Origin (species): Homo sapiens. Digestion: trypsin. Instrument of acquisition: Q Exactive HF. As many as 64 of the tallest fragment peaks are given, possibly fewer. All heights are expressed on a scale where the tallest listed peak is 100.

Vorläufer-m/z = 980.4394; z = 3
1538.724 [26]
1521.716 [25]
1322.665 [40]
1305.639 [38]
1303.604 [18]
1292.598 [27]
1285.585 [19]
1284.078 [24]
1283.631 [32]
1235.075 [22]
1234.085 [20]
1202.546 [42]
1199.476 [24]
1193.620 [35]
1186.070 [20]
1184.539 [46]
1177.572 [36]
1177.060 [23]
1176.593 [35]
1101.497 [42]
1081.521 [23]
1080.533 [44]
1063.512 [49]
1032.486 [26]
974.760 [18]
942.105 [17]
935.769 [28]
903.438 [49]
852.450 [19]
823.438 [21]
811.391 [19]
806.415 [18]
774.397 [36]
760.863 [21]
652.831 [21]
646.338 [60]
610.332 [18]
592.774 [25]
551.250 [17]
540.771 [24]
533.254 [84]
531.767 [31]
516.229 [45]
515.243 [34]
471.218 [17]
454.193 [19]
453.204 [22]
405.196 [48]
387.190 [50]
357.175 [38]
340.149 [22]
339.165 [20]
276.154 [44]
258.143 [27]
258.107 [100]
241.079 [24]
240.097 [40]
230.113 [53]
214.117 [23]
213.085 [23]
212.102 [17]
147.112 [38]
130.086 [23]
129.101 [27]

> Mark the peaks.
y1 +K = 147.112 | y2 +E = 276.154 | y3 +E = 405.196 | y4 +Q = 533.254 | y5 +I = 646.338 | y6 +Q = 774.397 | y7 +E = 903.438 | y8 +E = 1032.486 | y9 +S[Phospho] = 1199.476 | b2 +QE = 258.107 | b3 +V = 357.175 | b4 +N = 471.218 | b7 +PVR = 823.438 | b9 +QE = 1080.533 | b9++ = 540.771 | b10 +I = 1193.620 | b11 +E = 1322.665 | y1-H2O = 129.101 | y1-NH3 = 130.086 | y2-H2O = 258.143 | y3-H2O = 387.190 | y4-H2O = 515.243 | y4-NH3 = 516.229 | y9-H3PO4 = 1101.497 | y10-H3PO4 = 1202.546 | y11-H3PO4 = 1303.604 | y20-H3PO4++ = 1186.070 | b2-H2O = 240.097 | b2-NH3 = 241.079 | b3-H2O = 339.165 | b3-NH3 = 340.149 | b4-H2O = 453.204 | b4-NH3 = 454.193 | b7-NH3 = 806.415 | b9-NH3 = 1063.512 | b9-H2O++ = 531.767 | b10-NH3 = 1176.593 | b11-NH3 = 1305.639 | b11-H2O++ = 652.831 | b13-NH3 = 1521.716 | b13-H2O++ = 760.863 | b14-H2O++ = 811.391 | a2 = 230.113 | parent-NH3+++ = 974.760 | internal NP = 212.102 | internal VN = 214.117 | internal PVRQE = 610.332

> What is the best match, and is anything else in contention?
QEVNPVRQEIESETTS[Phospho]EEQIQEEK
Estimated probability: 0.98

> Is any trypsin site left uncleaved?
Uncut after R7; total 1.

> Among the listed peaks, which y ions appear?
y1, y2, y3, y4, y5, y6, y7, y8 and y9.

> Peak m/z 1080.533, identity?
Ion b9 is the peak at m/z 1080.533: the first 9 residues (QEVNPVRQE), charge 1+.